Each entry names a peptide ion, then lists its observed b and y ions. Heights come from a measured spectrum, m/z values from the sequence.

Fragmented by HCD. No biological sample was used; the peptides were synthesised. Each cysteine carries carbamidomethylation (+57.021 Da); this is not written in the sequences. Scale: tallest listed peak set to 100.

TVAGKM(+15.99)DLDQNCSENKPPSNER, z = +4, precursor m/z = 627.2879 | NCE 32
'175.119': 9 [y1]
'201.123': 54 [b2]
'350.175': 28 [y6++]
'414.222': 4 [y7++]
'439.867': 3 [y11+++]
'471.244': 6 [y8++]
'505.237': 4 [y4]
'535.765': 6 [y9++]
'579.281': 14 [y10++]
'595.280': 8 [b11++]
'602.289': 16 [y5]
'604.312': 7 [b6]
'659.296': 22 [y11++]
'699.342': 100 [y6]
'716.318': 25 [y12++]
'719.339': 6 [b7]
'726.656': 9 [y18+++]
'745.664': 14 [y19+++]
'769.343': 96 [y20+++]
'780.347': 14 [y13++]
'802.366': 5 [y21+++]
'832.423': 6 [b8]
'837.860': 15 [y14++]
'894.402': 6 [y15++]
'941.480': 4 [y8]
'947.450': 4 [b9]
'951.916': 7 [y16++]
'952.927': 5 [b17++]
'1025.434': 6 [y17++]

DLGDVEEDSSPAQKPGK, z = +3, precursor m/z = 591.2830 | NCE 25
'147.113': 1 [y1]
'204.134': 1 [y2]
'229.118': 18 [b2]
'286.140': 3 [b3]
'301.187': 6 [y3]
'363.219': 5 [y7++]
'401.167': 6 [b4]
'406.735': 1 [y8++]
'429.282': 2 [y4]
'450.251': 1 [y9++]
'500.235': 2 [b5]
'507.764': 2 [y10++]
'557.341': 1 [y5]
'572.286': 6 [y11++]
'636.807': 14 [y12++]
'686.341': 14 [y13++]
'725.430': 6 [y7]
'736.331': 1 [b14++]
'743.855': 9 [y14++]
'772.365': 100 [y15++]
'812.462': 2 [y8]
'899.495': 2 [y9]
'1014.521': 2 [y10]
'1143.564': 1 [y11]

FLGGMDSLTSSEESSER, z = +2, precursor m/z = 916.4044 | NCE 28
'175.119': 7 [y1]
'261.160': 20 [b2]
'304.162': 3 [y2]
'318.181': 7 [b3]
'375.203': 8 [b4]
'391.194': 7 [y3]
'478.226': 17 [y4]
'506.243': 8 [b5]
'607.268': 13 [y5]
'621.270': 13 [b6]
'708.302': 7 [b7]
'736.311': 12 [y6]
'757.817': 2 [y14++]
'786.328': 20 [y15++]
'821.386': 8 [b8]
'823.343': 28 [y7]
'842.870': 10 [y16++]
'910.375': 60 [y8]
'922.434': 5 [b9]
'1009.466': 2 [b10]
'1011.423': 100 [y9]
'1124.507': 27 [y10]
'1211.539': 34 [y11]
'1326.566': 42 [y12]
'1354.583': 1 [b13]
'1457.606': 7 [y13]
'1514.628': 7 [y14]
'1571.649': 24 [y15]

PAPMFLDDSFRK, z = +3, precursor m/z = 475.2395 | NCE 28
'147.113': 5 [y1]
'169.097': 29 [b2]
'225.645': 1 [y3++]
'266.150': 1 [b3]
'269.161': 8 [y4++]
'303.214': 1 [y2]
'326.674': 9 [y5++]
'384.188': 4 [y6++]
'397.190': 7 [b4]
'440.730': 5 [y7++]
'450.282': 3 [y3]
'514.264': 13 [y8++]
'537.314': 12 [y4]
'544.259': 17 [b5]
'579.784': 12 [y9++]
'628.311': 100 [y10++]
'652.341': 14 [y5]
'657.343': 2 [b6]
'663.829': 19 [y11++]
'767.368': 25 [y6]
'772.370': 1 [b7]
'880.452': 11 [y7]
'1027.521': 17 [y8]
'1158.561': 5 [y9]

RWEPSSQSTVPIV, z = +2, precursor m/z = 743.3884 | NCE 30
'231.170': 9 [y2]
'328.223': 100 [y3]
'343.188': 1 [b2]
'427.292': 2 [y4]
'436.206': 3 [b7++]
'472.230': 14 [b3]
'479.723': 1 [b8++]
'530.246': 2 [b9++]
'569.283': 1 [b4]
'579.781': 1 [b10++]
'628.307': 3 [b11++]
'656.315': 4 [b5]
'743.430': 10 [y7]
'871.406': 5 [b7]
'958.438': 2 [b8]
'1059.485': 13 [b9]
'1158.554': 77 [b10]

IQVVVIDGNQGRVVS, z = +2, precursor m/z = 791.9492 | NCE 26
'106.050': 1 [y1]
'205.118': 2 [y2]
'242.150': 100 [b2]
'304.187': 1 [y3]
'341.218': 84 [b3]
'440.287': 49 [b4]
'460.288': 2 [y4]
'517.309': 9 [y5]
'522.775': 1 [y10++]
'539.355': 30 [b5]
'572.309': 2 [y11++]
'640.359': 17 [b12++]
'645.368': 4 [y6]
'652.439': 9 [b6]
'671.378': 2 [y13++]
'689.894': 23 [b13++]
'735.407': 2 [y14++]
'739.428': 7 [b14++]
'759.411': 7 [y7]
'767.466': 4 [b7]
'816.432': 29 [y8]
'824.488': 1 [b8]
'931.459': 54 [y9]
'938.531': 1 [b9]
'1044.543': 66 [y10]
'1066.589': 3 [b10]
'1143.612': 56 [y11]
'1242.680': 36 [y12]
'1279.712': 3 [b12]
'1341.749': 29 [y13]
'1378.780': 1 [b13]

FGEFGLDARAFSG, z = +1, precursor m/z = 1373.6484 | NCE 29
'334.140': 1 [b3]
'537.278': 3 [y5]
'608.315': 100 [y6]
'651.314': 2 [b6]
'723.342': 4 [y7]
'766.341': 2 [b7]
'893.448': 2 [y9]
'993.479': 8 [b9]
'1040.516': 17 [y10]
'1064.516': 2 [b10]
'1169.559': 2 [y11]

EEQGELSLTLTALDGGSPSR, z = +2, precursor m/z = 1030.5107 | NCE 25
'175.119': 5 [y1]
'259.092': 5 [b2]
'262.151': 1 [y2]
'359.204': 28 [y3]
'387.151': 7 [b3]
'444.173': 5 [b4]
'446.236': 10 [y4]
'503.257': 5 [y5]
'560.279': 33 [y6]
'573.215': 21 [b5]
'675.306': 36 [y7]
'686.299': 22 [b6]
'773.331': 15 [b7]
'788.390': 33 [y8]
'859.427': 44 [y9]
'886.415': 15 [b8]
'901.468': 16 [y18++]
'960.474': 83 [y10]
'987.463': 14 [b9]
'1073.559': 53 [y11]
'1100.547': 8 [b10]
'1174.606': 100 [y12]
'1201.595': 7 [b11]
'1272.632': 2 [b12]
'1287.690': 42 [y13]
'1374.722': 87 [y14]
'1385.716': 5 [b13]
'1487.806': 38 [y15]
'1500.743': 5 [b14]
'1616.849': 6 [y16]
'1673.870': 15 [y17]
'1701.818': 2 [b17]

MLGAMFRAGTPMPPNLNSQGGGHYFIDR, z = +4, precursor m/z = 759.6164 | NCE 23
'175.119': 13 [y1]
'245.132': 14 [b2]
'302.153': 5 [b3]
'567.283': 7 [b11++]
'591.289': 100 [y16+++]
'618.791': 4 [y11++]
'667.320': 5 [y18+++]
'675.813': 8 [y12++]
'701.002': 4 [y19+++]
'729.856': 6 [b14++]
'732.355': 6 [y13++]
'789.376': 5 [y14++]
'807.400': 3 [b7]
'829.389': 4 [b24+++]
'837.903': 24 [y15++]
'844.745': 5 [y23+++]
'850.421': 5 [y6]
'878.412': 7 [b25+++]
'878.438': 7 [b8]
'886.429': 68 [y16++]
'888.425': 15 [y24+++]
'907.442': 6 [y7]
'912.104': 7 [y25+++]
'931.111': 36 [y26+++]
'935.459': 10 [b9]
'951.949': 8 [y17++]
'964.464': 4 [y8]
'968.806': 9 [y27+++]
'1007.987': 5 [b19++]
'1021.485': 12 [y9]
'1036.497': 12 [b20++]
'1036.507': 12 [b10]
'1264.600': 22 [b12]
'1266.614': 7 [y23++]

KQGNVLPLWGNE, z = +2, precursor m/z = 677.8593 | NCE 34
'148.060': 23 [y1]
'257.161': 5 [b2]
'262.103': 42 [y2]
'314.182': 2 [b3]
'319.125': 19 [y3]
'320.692': 9 [b6++]
'369.219': 14 [b7++]
'425.761': 2 [b8++]
'428.225': 6 [b4]
'505.204': 34 [y4]
'518.801': 5 [b9++]
'527.294': 29 [b5]
'547.311': 6 [b10++]
'604.333': 1 [b11++]
'618.288': 3 [y5]
'640.378': 100 [b6]
'715.341': 59 [y6]
'737.430': 8 [b7]
'828.425': 7 [y7]
'850.515': 77 [b8]
'1036.594': 22 [b9]
'1093.615': 10 [b10]
'1207.658': 1 [b11]

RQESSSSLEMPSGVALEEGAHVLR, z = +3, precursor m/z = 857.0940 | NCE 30
'175.119': 11 [y1]
'288.203': 5 [y2]
'387.271': 3 [y3]
'438.215': 3 [b8++]
'455.741': 3 [y8++]
'502.736': 22 [b9++]
'512.283': 13 [y9++]
'524.330': 5 [y4]
'547.801': 12 [y10++]
'568.256': 4 [b10++]
'616.782': 3 [b11++]
'652.389': 30 [y6]
'688.809': 4 [b13++]
'717.889': 53 [y14++]
'738.343': 4 [b14++]
'762.338': 18 [b7]
'773.862': 9 [b15++]
'781.432': 26 [y7]
'783.409': 14 [y15++]
'875.422': 28 [b8]
'910.474': 46 [y8]
'1004.464': 85 [b9]
'1023.558': 41 [y9]
'1092.005': 3 [b21++]
'1094.595': 52 [y10]
'1135.505': 100 [b10]
'1193.664': 5 [y11]
'1250.685': 10 [y12]
'1337.717': 11 [y13]
'1376.611': 12 [b13]
'1434.770': 41 [y14]
'1475.679': 4 [b14]